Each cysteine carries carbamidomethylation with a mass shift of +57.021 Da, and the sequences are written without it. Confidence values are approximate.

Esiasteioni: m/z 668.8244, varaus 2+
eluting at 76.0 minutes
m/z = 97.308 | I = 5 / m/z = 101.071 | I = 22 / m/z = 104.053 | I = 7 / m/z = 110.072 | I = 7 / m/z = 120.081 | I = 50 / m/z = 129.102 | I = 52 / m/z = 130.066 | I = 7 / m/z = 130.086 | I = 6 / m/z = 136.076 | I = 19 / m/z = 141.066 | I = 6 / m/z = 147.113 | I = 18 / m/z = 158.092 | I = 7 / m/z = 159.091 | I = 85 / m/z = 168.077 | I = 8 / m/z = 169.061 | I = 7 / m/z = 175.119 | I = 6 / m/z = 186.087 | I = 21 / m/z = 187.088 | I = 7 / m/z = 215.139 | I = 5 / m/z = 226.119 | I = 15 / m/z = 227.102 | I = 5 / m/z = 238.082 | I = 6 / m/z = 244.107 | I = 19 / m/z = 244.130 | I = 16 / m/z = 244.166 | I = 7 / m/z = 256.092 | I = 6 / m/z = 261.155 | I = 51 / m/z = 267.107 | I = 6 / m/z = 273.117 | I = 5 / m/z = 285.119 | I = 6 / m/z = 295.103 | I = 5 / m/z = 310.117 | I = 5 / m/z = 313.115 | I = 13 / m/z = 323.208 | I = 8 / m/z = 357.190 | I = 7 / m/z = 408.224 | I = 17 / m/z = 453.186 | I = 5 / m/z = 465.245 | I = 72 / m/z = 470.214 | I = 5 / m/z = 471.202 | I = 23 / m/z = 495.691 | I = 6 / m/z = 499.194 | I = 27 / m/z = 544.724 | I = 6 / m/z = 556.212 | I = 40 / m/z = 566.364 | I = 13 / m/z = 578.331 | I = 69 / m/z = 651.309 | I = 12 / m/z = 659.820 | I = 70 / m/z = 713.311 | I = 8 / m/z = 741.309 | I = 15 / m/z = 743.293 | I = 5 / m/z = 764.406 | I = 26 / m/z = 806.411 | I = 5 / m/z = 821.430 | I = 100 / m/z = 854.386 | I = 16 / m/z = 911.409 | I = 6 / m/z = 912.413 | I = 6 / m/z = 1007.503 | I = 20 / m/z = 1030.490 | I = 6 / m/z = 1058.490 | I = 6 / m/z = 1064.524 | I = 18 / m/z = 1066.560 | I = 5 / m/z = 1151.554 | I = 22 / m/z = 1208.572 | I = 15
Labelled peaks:
y1	147.113
y2	261.155
y3	408.224
y4	465.245
y5	578.331
y6	764.406
y7	821.430
y8	1007.503
y9	1064.524
y10	1151.554
y11	1208.572
b2	186.087
b3	273.117
y1-18	129.102
y1-17	130.086
y2-17	244.130
b2-18	168.077
b2-17	169.061
b3-17	256.092
b4-17	313.115
b5-17	499.194
b6-17	556.212
b7-18	741.309
b8-18	854.386
b9-18	911.409
b10-18	1058.490
a1	101.071
a2	158.092
precursor-18^2+	659.820
internal-GW	244.107
internal-GWL	357.190
Imm-F	120.081
Imm-W	159.091
b9-18 isotope	912.413
Suggested sequence: QGSGWGWLGFNK (confidence 99%)
Modifications: none
Elemental formula: C63H85N17O16
Calculated mass: 1335.6360 Da
Precursor error: -1.3 ppm
Matched intensity: 80%
Protein match: Superoxide dismutase [Mn], mitochondrial (SOD2, P04179)
Protein's organism: Homo sapiens
Measured neutral mass: 1335.634 Da

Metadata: organism=Homo sapiens. The sample: material: lung tissue; clinical group: lung adenocarcinoma tumor; method: nanoLC-MS/MS, Q Exactive Plus, data-dependent, label-free. Ion dissociation was performed by HCD.